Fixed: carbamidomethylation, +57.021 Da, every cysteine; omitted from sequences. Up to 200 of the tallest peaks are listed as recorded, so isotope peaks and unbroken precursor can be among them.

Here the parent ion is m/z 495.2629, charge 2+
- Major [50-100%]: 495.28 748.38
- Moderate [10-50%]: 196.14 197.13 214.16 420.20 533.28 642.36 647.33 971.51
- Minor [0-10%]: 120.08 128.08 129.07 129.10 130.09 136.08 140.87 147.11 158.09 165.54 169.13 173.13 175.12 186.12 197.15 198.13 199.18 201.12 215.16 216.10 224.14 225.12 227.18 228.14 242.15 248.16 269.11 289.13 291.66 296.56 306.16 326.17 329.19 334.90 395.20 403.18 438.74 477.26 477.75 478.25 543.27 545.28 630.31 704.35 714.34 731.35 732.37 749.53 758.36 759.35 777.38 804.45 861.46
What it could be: {"QITNLNMR": 0.99}
Elemental formula: C40H72N14O13S; Error: -1.2 ppm; Matched intensity: 50%; Protein match: Actin-related protein 5 (LOC113492746, A0A7E5VD32); Location: 357-364
Peak identities: 158.09 -> y(1)-NH3 | 175.12 -> y(1) | 214.16 -> a(2) | 215.16 -> a(2) 13C | 216.10 -> internal TN | 224.14 -> b(2)-H2O | 225.12 -> b(2)-NH3 | 228.14 -> internal NL | 242.15 -> b(2) | 289.13 -> y(2)-NH3 | 306.16 -> y(2) | 326.17 -> b(3)-NH3 | 403.18 -> y(3)-NH3 | 420.20 -> y(3) | 533.28 -> y(4) | 630.31 -> y(5)-NH3 | 647.33 -> y(5) | 731.35 -> y(6)-NH3 | 748.38 -> y(6) | 861.46 -> y(7)

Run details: Species in the dataset: Spodoptera frugiperda and Trichoplusia ni. Conditions of this sample: strain: High Five; material: cells; extract: tryptic peptides, high pH reversed-phase prefractionated; method: MaxQuant Andromeda peak list, HCD FTMS. The protease here was trypsin. The software merged each recognised isotope cluster into one peak at charge 1.